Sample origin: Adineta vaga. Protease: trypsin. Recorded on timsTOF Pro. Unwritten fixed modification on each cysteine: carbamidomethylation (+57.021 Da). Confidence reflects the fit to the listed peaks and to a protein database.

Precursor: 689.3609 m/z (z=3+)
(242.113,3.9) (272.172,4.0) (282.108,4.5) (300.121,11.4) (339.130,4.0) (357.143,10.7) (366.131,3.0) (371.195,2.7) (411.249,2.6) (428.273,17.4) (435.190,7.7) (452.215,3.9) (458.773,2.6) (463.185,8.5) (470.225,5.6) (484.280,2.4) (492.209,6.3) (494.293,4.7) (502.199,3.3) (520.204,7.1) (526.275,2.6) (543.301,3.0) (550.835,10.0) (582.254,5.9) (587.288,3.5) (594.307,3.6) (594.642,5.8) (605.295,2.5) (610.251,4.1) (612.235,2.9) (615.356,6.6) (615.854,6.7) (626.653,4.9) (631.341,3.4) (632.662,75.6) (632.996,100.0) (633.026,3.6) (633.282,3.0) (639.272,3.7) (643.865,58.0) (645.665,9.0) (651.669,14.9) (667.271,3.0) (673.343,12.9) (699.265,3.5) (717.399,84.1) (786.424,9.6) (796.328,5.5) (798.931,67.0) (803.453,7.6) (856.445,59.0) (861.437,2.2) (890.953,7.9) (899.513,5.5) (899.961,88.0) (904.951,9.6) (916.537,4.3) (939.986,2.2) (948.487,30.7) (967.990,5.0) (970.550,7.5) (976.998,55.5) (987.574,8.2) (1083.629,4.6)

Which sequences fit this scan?
LGPSDYFGEIALLFDRPR (confidence 99%)

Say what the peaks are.
633.00 is y16+++ isotope; 899.96 is y15++; 717.40 is y12++; 632.66 is y16+++; 798.93 is y13++; 856.45 is y14++; 643.87 is y11++; 977.00 is y17++; 948.49 is y16++; 428.27 is y3+; 651.67 is y17+++; 673.34 is y5-NH3+; 300.12 is PSD internal; 357.14 is GPSD internal; 550.84 is y9++; 786.42 is y6-NH3+; 463.19 is PSDY internal; 987.57 is y8+; 890.95 is y15-H2O++; 803.45 is y6+; 970.55 is y8-NH3+; 615.85 is y10++ isotope; 615.36 is y10++; 470.23 is b5+; 899.51 is y7-NH3+; 967.99 is y17-H2O++; 494.29 is y8++; 1083.63 is y9-NH3+; 282.11 is PSD-H2O internal; 916.54 is y7+; 610.25 is PSDYF internal; 272.17 is y2+; 452.22 is b5-H2O+; 242.11 is GPS internal; 366.13 is SDY internal; 543.30 is y4+; 667.27 is PSDYFG internal; 371.20 is GEIA internal; 526.28 is y4-NH3+; 458.77 is y7++; 411.25 is y3-NH3+